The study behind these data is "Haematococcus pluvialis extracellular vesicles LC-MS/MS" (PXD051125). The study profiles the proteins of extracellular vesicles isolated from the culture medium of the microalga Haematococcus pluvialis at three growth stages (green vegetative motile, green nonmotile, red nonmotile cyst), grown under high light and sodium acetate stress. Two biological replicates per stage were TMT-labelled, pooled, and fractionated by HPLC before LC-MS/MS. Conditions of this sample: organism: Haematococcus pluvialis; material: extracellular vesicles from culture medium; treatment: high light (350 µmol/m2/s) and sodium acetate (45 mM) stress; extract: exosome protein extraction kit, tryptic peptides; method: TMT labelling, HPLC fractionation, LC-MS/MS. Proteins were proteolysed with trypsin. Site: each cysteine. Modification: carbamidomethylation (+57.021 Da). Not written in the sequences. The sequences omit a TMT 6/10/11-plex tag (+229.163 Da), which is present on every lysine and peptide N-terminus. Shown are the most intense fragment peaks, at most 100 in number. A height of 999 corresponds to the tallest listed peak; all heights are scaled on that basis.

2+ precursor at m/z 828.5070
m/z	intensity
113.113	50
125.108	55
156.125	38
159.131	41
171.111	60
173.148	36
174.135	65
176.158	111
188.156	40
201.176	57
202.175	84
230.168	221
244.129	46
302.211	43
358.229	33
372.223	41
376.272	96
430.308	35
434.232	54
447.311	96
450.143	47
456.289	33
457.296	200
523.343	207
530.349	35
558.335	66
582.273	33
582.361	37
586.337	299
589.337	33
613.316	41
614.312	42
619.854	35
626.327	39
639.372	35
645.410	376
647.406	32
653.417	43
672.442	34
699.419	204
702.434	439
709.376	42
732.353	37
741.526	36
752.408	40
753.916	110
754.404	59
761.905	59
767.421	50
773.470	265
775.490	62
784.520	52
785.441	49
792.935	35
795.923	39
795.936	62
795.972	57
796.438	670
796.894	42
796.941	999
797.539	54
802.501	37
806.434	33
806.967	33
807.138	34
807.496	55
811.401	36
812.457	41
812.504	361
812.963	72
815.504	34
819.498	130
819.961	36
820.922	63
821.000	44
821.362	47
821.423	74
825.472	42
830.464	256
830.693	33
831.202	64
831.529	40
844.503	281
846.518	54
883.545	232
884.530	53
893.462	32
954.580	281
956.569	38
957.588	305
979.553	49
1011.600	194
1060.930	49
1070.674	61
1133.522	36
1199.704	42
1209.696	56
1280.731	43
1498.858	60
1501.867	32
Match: AGVELLAAGPTAK
P(correct): 99%
Modifications: only the fixed ones; Molecular formula: C69[13C]8H132N16[15N]2O21; Mass error: -1.8 ppm; Backbone bonds with an ion: 10 of 12; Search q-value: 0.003; Residues whose order the peaks leave open: A1-G2, P10-T11
Peak identities:
y1	376.272
y2	447.311
y4	645.410
y5	702.434
y6	773.470
y7	844.503
y8	957.588
y9	1070.674
y10	1199.704
b2	358.229
b3	457.296
b4	586.337
b5	699.419
b6	812.504
b7	883.545
b8	954.580
b9	1011.600
b11	1209.696
b12	1280.731
y3-H2O	530.349
precursor-H2O^2	819.498
intact tag	230.168